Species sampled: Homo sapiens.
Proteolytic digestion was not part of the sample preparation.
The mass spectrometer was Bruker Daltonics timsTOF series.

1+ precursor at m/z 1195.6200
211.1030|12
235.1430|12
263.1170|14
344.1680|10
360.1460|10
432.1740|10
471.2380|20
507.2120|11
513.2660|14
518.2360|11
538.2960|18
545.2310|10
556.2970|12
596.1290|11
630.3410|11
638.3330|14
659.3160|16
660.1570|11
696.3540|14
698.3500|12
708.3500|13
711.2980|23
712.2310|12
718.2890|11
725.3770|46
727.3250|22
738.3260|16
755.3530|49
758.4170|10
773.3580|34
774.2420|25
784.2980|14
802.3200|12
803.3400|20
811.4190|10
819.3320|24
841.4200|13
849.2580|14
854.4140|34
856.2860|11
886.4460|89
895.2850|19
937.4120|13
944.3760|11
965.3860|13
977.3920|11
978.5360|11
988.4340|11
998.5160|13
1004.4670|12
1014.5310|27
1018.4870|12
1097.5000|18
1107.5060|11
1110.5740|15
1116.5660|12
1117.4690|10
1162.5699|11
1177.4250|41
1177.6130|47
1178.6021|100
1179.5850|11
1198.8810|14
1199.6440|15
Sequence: EVIESTNLKY (confidence 0.99)
Calculated mass: 1194.6132 Da
Precursor mass error: -0.4 ppm
Annotation: 471.2380 is b4, 659.3160 is b6, 708.3500 is y6-17, 725.3770 is y6, 755.3530 is b7-18, 773.3580 is b7, 854.4140 is y7, 886.4460 is b8, 1014.5310 is b9